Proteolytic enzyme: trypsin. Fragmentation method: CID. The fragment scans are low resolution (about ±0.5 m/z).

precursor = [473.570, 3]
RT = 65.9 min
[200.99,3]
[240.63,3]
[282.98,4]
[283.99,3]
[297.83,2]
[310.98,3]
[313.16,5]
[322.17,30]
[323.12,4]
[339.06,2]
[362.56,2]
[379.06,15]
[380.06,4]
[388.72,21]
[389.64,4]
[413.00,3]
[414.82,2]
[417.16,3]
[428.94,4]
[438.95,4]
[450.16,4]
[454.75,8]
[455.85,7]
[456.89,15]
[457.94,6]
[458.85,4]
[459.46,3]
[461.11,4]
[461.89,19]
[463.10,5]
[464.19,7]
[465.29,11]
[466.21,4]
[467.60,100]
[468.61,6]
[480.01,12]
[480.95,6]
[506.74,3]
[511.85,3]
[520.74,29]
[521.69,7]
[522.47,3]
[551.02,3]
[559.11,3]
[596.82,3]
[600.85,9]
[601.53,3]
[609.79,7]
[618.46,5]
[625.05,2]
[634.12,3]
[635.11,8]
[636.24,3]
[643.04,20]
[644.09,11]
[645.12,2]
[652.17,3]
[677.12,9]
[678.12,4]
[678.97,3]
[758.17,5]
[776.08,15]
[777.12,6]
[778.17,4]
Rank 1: VTVDDFVYTGFR, probability 0.99
Explained intensity: 55%
Bonds covered: 5 of 11
Residues whose order the peaks leave open: V1-T2, V3-F6, G10-R12
Interpreted peaks: 200.99 -> b2, 322.17 -> y2 or y5²⁺, 379.06 -> y3, 380.06 -> y3 isotope, 388.72 -> b7²⁺, 467.60 -> precursor-H2O³⁺, 480.01 -> y4, 520.74 -> b9²⁺, 600.85 -> y10-H2O²⁺, 643.04 -> y5, 644.09 -> y5 isotope, 677.12 -> b6, 678.12 -> b6 isotope, 776.08 -> b7, 777.12 -> b7 isotope